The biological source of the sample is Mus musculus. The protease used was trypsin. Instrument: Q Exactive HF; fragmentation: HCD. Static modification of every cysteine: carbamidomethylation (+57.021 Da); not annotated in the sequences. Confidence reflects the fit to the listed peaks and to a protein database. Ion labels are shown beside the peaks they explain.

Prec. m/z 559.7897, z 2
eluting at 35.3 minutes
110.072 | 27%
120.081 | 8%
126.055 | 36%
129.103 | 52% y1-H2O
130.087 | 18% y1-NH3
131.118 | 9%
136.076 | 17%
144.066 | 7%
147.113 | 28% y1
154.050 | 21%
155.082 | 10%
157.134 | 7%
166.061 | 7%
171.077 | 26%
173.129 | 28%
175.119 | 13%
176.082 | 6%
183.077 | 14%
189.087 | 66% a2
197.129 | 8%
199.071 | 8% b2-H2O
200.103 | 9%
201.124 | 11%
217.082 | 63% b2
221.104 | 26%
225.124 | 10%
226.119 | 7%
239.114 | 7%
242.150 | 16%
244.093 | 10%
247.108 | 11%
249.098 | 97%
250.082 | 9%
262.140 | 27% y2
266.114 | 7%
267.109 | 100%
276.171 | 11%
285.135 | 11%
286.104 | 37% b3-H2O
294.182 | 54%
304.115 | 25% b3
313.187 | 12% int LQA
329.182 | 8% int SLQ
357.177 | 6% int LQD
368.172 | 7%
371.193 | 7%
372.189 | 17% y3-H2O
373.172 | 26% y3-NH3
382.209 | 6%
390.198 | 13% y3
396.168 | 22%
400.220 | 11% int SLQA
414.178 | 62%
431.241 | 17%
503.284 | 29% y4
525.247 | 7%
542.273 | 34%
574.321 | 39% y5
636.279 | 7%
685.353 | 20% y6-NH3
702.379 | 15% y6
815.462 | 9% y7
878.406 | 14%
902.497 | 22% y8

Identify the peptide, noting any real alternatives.
SESLQALQDK
P(correct): 0.99

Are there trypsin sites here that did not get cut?
Zero.

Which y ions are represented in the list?
y1, y2, y3, y4, y5, y6, y7 and y8.

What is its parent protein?
Mitochondria-eating protein (Spata18, Q0P557), residues 11 to 20.